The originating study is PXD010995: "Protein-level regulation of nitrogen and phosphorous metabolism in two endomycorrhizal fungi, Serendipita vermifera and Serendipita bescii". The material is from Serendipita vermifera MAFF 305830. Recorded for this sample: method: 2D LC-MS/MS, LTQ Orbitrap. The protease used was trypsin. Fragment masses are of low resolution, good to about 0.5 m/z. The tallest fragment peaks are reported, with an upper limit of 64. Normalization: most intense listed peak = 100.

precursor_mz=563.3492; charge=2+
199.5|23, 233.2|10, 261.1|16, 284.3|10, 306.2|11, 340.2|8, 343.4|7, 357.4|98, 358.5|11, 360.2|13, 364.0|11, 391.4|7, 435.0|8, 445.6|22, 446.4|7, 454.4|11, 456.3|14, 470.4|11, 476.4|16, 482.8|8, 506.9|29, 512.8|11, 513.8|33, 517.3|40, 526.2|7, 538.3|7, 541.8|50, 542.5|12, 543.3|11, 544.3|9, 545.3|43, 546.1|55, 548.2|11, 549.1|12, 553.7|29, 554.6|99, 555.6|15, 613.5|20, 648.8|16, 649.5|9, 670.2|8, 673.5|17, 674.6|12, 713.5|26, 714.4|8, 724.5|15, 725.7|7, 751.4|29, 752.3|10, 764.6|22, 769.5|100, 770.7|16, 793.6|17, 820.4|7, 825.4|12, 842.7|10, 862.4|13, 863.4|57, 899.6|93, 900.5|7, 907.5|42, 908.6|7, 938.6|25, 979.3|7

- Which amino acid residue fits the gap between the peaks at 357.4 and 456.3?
  Here the gap is 98.9, a match for valine (V) with its residue mass of 99.1.

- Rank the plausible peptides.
  - LLGESLGVPIK (0.99)

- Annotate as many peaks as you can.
  284.3: b3
357.4: y3
358.5: y3 isotope
456.3: y4
506.9: y10^2+
554.6: parent-H2O^2+
613.5: b6
713.5: y7
714.4: y7 isotope
751.4: b8-H2O
752.3: b8-H2O isotope
769.5: b8
899.6: y9
900.5: y9 isotope

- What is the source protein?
  ATP-citrate synthase (M408DRAFT_13686, A0A0C3BPI3), residues 442 to 452.